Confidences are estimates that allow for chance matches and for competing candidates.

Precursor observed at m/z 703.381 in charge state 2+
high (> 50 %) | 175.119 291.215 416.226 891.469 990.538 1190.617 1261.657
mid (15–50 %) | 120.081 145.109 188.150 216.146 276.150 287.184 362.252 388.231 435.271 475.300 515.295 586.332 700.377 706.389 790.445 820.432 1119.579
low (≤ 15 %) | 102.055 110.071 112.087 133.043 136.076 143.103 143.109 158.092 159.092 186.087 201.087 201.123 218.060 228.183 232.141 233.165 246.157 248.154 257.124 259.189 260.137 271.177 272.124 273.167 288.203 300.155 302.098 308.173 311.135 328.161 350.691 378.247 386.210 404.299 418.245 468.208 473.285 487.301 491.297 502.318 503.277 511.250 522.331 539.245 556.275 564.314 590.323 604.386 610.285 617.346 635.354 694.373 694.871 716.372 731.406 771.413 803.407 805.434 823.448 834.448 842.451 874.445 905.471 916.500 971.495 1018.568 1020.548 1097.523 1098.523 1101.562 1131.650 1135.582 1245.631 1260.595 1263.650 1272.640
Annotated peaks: 175.12 -> y1 +R, 288.20 -> y2 +I, 435.27 -> y3 +F, 564.31 -> y4 +E, 635.35 -> y5 +A, 706.39 -> y6 +A, 820.43 -> y7 +N, 891.47 -> y8 +A, 990.54 -> y9 +V, 1119.58 -> y10 +E, 1190.62 -> y11 +A, 216.15 -> b1 +[iTRAQ4plex]-A, 287.18 -> b2 +A, 416.23 -> b3 +E, 515.30 -> b4 +V, 586.33 -> b5 +A, 700.38 -> b6 +N, 771.41 -> b7 +A, 842.45 -> b8 +A, 971.50 -> b9 +E, 158.09 -> y1-NH3, 271.18 -> y2-NH3, 418.25 -> y3-NH3, 617.35 -> y5-H2O, 803.41 -> y7-NH3, 874.45 -> y8-NH3, 1101.56 -> y10-H2O, 188.15 -> a1, 259.19 -> a2, 388.23 -> a3, 487.30 -> a4, 694.37 -> precursor-H2O++, 694.87 -> precursor-NH3++, 186.09 -> internal-AN, 201.09 -> internal-AE, 257.12 -> internal-ANA, 272.12 -> internal-AAE, 300.16 -> internal-AEV, 328.16 -> internal-ANAA, 102.06 -> immonium E, 112.09 -> immonium R-NH3, 120.08 -> immonium F, 145.11 -> intact tag
Proposed peptide: [iTRAQ4plex]-AAEVANAAEFIR
Match confidence: 99%
Calculated monoisotopic mass: 1404.7483 Da | Intensity explained: 63% | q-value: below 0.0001 | From protein: ATP-binding cassette sub-family B member 10, mitochondrial (Abcb10, Q9JI39) | Neutral mass: 1404.747 Da

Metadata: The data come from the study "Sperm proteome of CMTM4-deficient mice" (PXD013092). The specimen is from Mus musculus. Sample details: material: sperm; itraq mix: Cmtm4 knockout and wild type. Enzyme: trypsin. MS used: Q Exactive.